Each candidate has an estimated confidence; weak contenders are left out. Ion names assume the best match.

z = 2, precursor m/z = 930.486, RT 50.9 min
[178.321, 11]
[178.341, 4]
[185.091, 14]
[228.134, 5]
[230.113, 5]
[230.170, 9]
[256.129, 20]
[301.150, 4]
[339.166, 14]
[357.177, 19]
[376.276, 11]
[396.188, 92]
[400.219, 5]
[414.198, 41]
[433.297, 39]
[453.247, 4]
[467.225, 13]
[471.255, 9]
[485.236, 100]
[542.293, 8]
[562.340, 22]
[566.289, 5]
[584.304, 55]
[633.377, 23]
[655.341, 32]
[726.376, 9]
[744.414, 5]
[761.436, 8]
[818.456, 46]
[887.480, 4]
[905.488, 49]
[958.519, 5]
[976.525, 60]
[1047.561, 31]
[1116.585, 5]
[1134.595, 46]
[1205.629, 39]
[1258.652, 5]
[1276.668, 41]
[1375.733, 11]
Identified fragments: 185.091 = b(2); 228.134 = a(3); 230.113 = internal ATG; 230.170 = tag ion; 256.129 = b(3); 301.150 = internal AATG; 339.166 = b(4)-H2O; 357.177 = b(4); 376.276 = y(1); 396.188 = b(5)-H2O; 414.198 = b(5); 433.297 = y(2); 467.225 = b(6)-H2O; 485.236 = b(6); 562.340 = y(3); 566.289 = b(7)-H2O; 584.304 = b(7); 633.377 = y(4); 655.341 = b(8); 726.376 = b(9); 744.414 = y(5)-NH3; 761.436 = y(5); 818.456 = y(6); 887.480 = y(7)-H2O; 905.488 = y(7); 958.519 = y(8)-H2O; 976.525 = y(8); 1047.561 = y(9); 1116.585 = y(10)-H2O; 1134.595 = y(10); 1205.629 = y(11); 1258.652 = y(12)-H2O; 1276.668 = y(12); 1375.733 = y(13)
Peptide call: [Acetyl]-AAATGAVAASAASGQAEGK[TMT6plex]
Estimated confidence: 99%
Mods: acetylation on the N-terminus and a TMT 6/10/11-plex tag on K19; Formula: C74[13C]4H131N22[15N]O29; Share of listed intensity explained: 96%; Bond coverage: 17 of 18; From protein: SAFB-like transcription modulator (SLTM, Q9NWH9); Protein positions: 2-20; Taxon: Homo sapiens

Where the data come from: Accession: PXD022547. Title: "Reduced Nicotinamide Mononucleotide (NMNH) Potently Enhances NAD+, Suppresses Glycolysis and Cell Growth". The sample comes from Homo sapiens. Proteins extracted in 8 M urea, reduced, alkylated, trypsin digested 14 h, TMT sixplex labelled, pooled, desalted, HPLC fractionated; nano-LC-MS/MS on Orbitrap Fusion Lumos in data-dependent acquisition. Sample details: material: cultured cells. The proteins were cleaved with trypsin. Tandem mass spectra were obtained on Orbitrap Fusion Lumos by means of HCD fragmentation.